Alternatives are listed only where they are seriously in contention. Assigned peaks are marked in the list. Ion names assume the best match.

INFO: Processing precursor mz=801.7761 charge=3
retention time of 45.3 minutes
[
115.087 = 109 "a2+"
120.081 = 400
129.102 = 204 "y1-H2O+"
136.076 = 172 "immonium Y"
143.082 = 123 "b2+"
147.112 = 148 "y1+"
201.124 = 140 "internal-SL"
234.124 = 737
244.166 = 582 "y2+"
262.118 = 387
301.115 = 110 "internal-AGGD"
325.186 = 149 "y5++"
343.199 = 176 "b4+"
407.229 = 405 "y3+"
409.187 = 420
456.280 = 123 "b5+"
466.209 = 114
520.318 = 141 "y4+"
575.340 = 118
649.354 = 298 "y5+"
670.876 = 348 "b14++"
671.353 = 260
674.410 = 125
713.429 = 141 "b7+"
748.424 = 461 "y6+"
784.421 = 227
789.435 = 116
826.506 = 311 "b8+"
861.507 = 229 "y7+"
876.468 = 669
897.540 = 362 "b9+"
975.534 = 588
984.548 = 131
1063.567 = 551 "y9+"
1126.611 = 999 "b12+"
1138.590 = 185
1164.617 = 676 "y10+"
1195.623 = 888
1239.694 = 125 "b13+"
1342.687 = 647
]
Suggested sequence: AASLIKEIAGGDITSDIVELYPK
ID confidence: high
Elemental formula: C108H179N25O36
Calculated mass: 2402.2945 Da
Mass error: +5.0 ppm
Cleavages seen: 16 of 22
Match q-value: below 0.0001
Protein match: Phenylalanine--tRNA ligase beta subunit (pheT, F0R9Z1)
Location: 390-412
Organism: Cellulophaga lytica
Likely also present: NFFGYVSDVTDIVK/2 at m/z 802.40, with b2+ at 262.118, b3+ at 409.187, b4+ at 466.209, y5+ at 575.340, y6+ at 674.410, y7+ at 789.435, y8+ at 876.468, y9+ at 975.534, y11+ at 1195.623, y12+ at 1342.687

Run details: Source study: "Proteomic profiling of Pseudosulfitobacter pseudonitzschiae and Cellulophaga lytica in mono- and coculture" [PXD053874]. The study covers Cellulophaga lytica and Pseudosulfitobacter pseudonitzschiae. The sample: material: cells from agar colonies; medium: RMAR agar (1.2% agar). Proteins were digested with trypsin. Tandem mass spectra were obtained on Orbitrap Exploris 480 by means of HCD fragmentation.